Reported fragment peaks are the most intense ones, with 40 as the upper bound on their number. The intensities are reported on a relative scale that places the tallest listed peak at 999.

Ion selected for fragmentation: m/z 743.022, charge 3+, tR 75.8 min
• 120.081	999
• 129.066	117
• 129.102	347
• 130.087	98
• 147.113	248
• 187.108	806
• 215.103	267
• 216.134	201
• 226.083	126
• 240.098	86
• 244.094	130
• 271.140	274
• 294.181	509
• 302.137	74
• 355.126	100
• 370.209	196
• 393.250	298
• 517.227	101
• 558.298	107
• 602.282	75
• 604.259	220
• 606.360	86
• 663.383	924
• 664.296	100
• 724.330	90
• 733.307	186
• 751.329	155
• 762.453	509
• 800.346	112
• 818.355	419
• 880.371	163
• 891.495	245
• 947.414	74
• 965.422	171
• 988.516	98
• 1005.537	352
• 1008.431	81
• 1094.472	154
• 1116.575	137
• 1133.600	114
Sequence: DVSKN[Deamidated]GSEFEQNEVGNVVFK
Assignment confidence: fairly high
Modifications: deamidation on N5
Chemical formula: C96H147N25O36
Calculated monoisotopic mass: 2226.0441 Da
Explained intensity: 87%
Bond coverage: 14 of 19
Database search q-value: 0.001
Neutral mass: 2226.044 Da
Residues the ladder does not order: D1-V2, K4-G6, S7-E8, N16-V17
Fragment matches: 147.113: y1; 294.181: y2; 393.250: y3; 606.360: y5; 663.383: y6; 762.453: y7; 891.495: y8; 1005.537: y9; 1133.600: y10; 215.103: b2; 302.137: b3; 602.282: b6; 818.355: b8; 965.422: b9; 1094.472: b10; 733.307: b13++; 129.102: y1-H2O; 130.087: y1-NH3; 988.516: y9-NH3; 1116.575: y10-NH3; 558.298: y10-H2O++; 800.346: b8-H2O; 947.414: b9-H2O; 187.108: a2; 216.134: int SK; 226.083: int NE-H2O; 244.094: int NE; 271.140: int VGN; 370.209: int VGNV; 120.081: imm F

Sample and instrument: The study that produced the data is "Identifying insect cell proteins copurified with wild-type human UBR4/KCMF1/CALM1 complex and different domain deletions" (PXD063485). Derived from Trichoplusia ni. The enzyme used for digestion was Asp-N. Fragment spectra were generated by HCD and measured on Orbitrap Exploris 480.